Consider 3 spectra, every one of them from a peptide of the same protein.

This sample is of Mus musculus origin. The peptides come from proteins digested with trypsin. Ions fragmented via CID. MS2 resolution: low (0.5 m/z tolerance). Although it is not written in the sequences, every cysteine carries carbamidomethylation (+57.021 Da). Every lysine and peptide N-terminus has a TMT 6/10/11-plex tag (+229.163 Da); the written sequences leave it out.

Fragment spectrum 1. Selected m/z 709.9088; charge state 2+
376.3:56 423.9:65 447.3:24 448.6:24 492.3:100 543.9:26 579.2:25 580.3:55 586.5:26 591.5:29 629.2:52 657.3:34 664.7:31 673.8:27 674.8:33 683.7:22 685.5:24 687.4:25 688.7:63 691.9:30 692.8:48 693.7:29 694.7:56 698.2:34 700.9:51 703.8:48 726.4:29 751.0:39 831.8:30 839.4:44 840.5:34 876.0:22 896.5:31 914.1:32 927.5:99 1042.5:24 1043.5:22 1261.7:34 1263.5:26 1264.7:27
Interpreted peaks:
376.3	y1 +K
580.3	y3 +GF
840.5	y5 +FL
927.5	y6 +S
1042.5	y7 +D
492.3	b2 +FD
579.2	b3 +S
726.4	b4 +F
839.4	b5 +L
896.5	b6 +G
700.9	p-H2O++
ID: FDSFLGFK, firm

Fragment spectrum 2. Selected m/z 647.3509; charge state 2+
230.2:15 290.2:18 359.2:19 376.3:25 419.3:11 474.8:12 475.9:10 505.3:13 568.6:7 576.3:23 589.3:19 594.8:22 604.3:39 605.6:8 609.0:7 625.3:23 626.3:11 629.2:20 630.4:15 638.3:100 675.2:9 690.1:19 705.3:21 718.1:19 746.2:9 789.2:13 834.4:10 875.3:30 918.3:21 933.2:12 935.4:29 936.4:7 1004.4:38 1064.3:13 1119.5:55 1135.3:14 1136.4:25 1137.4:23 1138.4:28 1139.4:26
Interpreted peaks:
376.3	y1 +K
505.3	y2 +E
576.3	y3 +A
705.3	y4 +E
834.4	y5 +E
935.4	y6 +T
359.2	b1 +E
589.3	b3 +TE
718.1	b4 +E
789.2	b5 +A
918.3	b6 +E
638.3	p-H2O++
936.4	y6 iso1
ID: ETEEAEK, firm

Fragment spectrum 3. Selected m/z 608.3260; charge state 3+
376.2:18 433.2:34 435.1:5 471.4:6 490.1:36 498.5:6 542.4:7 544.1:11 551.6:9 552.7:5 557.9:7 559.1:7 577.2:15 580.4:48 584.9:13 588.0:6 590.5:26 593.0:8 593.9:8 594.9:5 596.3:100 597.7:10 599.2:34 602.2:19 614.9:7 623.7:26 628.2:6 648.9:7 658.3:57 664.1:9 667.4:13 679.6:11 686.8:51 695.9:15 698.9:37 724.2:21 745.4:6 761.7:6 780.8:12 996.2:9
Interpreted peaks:
376.2	y1 +K
433.2	y2 +G
490.1	y3 +G
577.2	y4 +S
664.1	y5 +S
544.1	y8++ +IFY
580.4	b7++
623.7	b8++ +S
667.4	b9++ +S
695.9	b10++ +G
724.2	b11++ +G
559.1	y4-H2O
614.9	b8-H2O++
658.3	b9-H2O++
686.8	b10-H2O++
ID: DLYDIFYSSGGK, firm

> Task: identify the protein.
Zinc finger protein 318 (Znf318, Q99PP2).